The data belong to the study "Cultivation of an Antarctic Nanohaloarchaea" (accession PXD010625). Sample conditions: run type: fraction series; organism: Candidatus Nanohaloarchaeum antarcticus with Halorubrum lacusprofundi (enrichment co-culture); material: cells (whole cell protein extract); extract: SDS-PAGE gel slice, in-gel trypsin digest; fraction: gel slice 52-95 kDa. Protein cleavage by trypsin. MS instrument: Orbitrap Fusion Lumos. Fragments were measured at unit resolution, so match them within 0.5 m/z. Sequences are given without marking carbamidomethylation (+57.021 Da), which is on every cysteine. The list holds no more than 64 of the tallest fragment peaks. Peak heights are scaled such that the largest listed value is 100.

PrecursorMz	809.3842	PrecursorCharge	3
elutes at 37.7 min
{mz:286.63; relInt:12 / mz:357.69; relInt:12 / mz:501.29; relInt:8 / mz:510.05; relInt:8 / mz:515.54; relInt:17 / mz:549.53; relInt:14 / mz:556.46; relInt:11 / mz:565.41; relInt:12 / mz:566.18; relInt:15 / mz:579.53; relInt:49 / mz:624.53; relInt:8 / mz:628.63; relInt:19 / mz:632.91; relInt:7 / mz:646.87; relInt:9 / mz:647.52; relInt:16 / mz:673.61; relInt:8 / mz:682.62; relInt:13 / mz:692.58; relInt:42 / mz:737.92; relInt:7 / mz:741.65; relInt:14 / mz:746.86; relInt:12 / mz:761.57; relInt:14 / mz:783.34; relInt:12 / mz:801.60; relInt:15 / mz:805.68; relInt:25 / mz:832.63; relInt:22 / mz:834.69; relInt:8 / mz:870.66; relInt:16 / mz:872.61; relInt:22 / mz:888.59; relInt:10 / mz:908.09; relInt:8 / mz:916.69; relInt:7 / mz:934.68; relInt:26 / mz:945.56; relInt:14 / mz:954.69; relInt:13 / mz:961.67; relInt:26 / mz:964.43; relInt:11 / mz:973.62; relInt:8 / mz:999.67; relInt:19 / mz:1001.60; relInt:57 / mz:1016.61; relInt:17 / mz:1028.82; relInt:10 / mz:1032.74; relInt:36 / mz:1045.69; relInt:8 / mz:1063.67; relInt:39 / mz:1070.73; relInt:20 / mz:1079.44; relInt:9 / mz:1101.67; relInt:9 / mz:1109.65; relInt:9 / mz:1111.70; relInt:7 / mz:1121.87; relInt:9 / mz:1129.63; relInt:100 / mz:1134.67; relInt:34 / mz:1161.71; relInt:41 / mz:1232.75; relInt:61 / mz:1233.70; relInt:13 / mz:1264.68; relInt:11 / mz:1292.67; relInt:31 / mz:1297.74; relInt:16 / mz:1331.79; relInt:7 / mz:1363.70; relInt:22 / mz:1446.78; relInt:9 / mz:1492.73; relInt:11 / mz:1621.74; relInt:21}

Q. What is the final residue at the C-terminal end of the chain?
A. It is lysine (K).

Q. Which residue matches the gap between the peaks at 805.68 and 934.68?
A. Gap of 129.00 observed, consistent with residue mass 129.04 for glutamate (E).

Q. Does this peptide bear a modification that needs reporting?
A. Yes, the peptide bears oxidation on M18.

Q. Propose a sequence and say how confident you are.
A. {"IATDRDEAEQYAEEILGM[Oxidation]DLK": "99%"}

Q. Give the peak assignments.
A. 1129.63 b10; 1001.60 b9; 579.53 y5; 692.58 y6; 1063.67 y9; 1134.67 y10; 1292.67 b11; 934.68 y8; 805.68 y7; 872.61 b8; 1363.70 b12; 1621.74 b14; 1297.74 y11; 801.60 b7; 682.62 b12²⁺; 565.41 b10²⁺; 746.86 b13²⁺; 1492.73 b13; 556.46 b10-H2O²⁺; 646.87 b11²⁺; 1121.87 y19²⁺; 501.29 b9²⁺; 673.61 b12-H2O²⁺; 973.62 a9; 1045.69 y9-H2O; 916.69 y8-H2O; 737.92 b13-H2O²⁺; 1111.70 b10-H2O